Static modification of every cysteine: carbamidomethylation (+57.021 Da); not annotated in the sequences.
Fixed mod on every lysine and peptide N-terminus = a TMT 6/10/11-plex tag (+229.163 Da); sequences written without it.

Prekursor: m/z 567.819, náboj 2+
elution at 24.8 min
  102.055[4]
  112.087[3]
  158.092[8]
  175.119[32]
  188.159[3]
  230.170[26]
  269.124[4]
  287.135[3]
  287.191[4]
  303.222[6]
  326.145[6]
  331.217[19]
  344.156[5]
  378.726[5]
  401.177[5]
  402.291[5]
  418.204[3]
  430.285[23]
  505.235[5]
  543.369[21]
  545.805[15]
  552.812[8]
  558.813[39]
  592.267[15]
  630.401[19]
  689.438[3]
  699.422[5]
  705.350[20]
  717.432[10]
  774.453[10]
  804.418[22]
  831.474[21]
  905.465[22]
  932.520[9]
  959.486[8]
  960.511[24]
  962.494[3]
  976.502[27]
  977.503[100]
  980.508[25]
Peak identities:
  175.119 y(1) +R
  418.204 y(4) +GGE
  505.235 y(5) +S
  592.267 y(6) +S
  705.350 y(7) +L
  804.418 y(8) +V
  331.217 b(1) +T
  430.285 b(2) +V
  543.369 b(3) +L
  630.401 b(4) +S
  717.432 b(5) +S
  774.453 b(6) +G
  831.474 b(7) +G
  960.511 b(8) +E
  158.092 y(1)-NH3
  287.135 y(2)-NH3
  344.156 y(3)-NH3
  401.177 y(4)-NH3
  699.422 b(5)-H2O
  303.222 a(1)
  402.291 a(2)
  689.438 a(5)
  932.520 a(8)
  558.813 precursor-H2O++
  102.055 E immonium
  112.087 R-NH3 immonium
  230.170 whole tag
Top candidate: TVLSSGGER, probability 99%
Calculated monoisotopic mass: 1133.6243 Da
Share of listed intensity explained: 61%
Backbone bonds with an ion: 8 of 8
Source protein: MD-2-related lipid-recognition domain-containing protein (GM2A, A0ABI7ZVF6)
Position in protein: 172-180
Protein's organism: Felis catus

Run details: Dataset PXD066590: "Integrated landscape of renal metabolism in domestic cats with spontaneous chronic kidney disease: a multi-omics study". The biological source of the sample is Felis catus. Experimental condition: material: kidney cortex. Proteolysis was carried out with trypsin. MS/MS acquired on Orbitrap Fusion Lumos.